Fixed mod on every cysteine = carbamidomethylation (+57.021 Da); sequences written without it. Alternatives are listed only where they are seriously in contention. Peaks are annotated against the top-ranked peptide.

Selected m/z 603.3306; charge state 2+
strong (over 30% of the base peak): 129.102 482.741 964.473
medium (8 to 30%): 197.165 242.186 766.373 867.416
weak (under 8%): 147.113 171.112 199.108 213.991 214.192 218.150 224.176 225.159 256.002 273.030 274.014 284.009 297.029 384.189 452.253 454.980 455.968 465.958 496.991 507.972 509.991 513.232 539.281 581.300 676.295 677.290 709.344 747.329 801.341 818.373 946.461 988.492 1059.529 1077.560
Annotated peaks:
- 147.113: y1
- 218.150: y2
- 452.253: y4
- 581.300: y5
- 709.344: y6
- 766.373: y7
- 867.416: y8
- 964.473: y9
- 482.741: y9++
- 1077.560: y10
- 539.281: y10++
- 242.186: b2
- 129.102: y1-H2O
- 946.461: y9-H2O
- 224.176: b2-H2O
- 225.159: b2-NH3
- 214.192: a2
- 171.112: PT-CO internal
- 199.108: PT internal
- 384.189: PTGQ internal
- 513.232: PTGQE internal
- 676.295: PTGQEY internal
Peptide: KIPTGQEYAAK
Estimated confidence: 0.99
Monoisotopic mass: 1204.6452 Da | Error: +1.2 ppm | Bonds covered: 9 of 10 | Protein match: Calcium/calmodulin-dependent protein kinase type II subunit delta (CAMK2D, Q13557) | Taxon: Homo sapiens | Measured neutral mass: 1204.647 Da

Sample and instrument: Source species: Homo sapiens. The fragmentation method was HCD.